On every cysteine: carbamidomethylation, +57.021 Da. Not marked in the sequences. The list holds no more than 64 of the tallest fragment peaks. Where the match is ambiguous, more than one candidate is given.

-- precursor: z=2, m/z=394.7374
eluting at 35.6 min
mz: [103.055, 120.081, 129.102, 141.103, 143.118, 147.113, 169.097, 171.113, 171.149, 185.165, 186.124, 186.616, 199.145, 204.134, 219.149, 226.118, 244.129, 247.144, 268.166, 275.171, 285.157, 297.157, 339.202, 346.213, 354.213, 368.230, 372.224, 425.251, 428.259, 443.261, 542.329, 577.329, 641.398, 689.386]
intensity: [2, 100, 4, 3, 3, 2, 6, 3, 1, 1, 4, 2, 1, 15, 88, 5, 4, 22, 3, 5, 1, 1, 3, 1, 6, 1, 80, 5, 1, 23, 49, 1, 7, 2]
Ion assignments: y(1) (147.113), y(2) (204.134), y(3) (275.171), y(4) (372.224), y(4)(2+) (186.616), y(5) (443.261), y(6) (542.329), y(7) (641.398), b(2) (247.144), b(3) (346.213), y(1)-18 (129.102), y(2)-18 (186.124), y(4)-18 (354.213), a(2) (219.149), AP-28 internal (141.103), VA-28 internal (143.118), AP internal (169.097), VA internal (171.113), VV-28 internal (171.149), VV internal (199.145), PAG internal (226.118), VAP internal (268.166), APAG internal (297.157), VAPA internal (339.202), immonium F (120.081)
Sequence: FVVAPAGK 0.99
Molecular formula: C38H61N9O9
Theoretical neutral mass: 787.4592 Da
Precursor error: +1.3 ppm
Explained intensity: 96%
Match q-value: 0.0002

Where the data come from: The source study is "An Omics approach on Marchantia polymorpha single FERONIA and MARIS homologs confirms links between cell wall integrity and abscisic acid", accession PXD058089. The sample was prepared from Marchantia polymorpha. Sample conditions: run type: fraction series; material: thallus with rhizoids; pooled conditions: Tak-1, Tak-2, Mpfer-1, Mpmri-1; extract: strong cation exchange fractionation; fraction: SCX fraction 6. The digest was prepared with trypsin. Acquisition: HCD on Q Exactive Plus.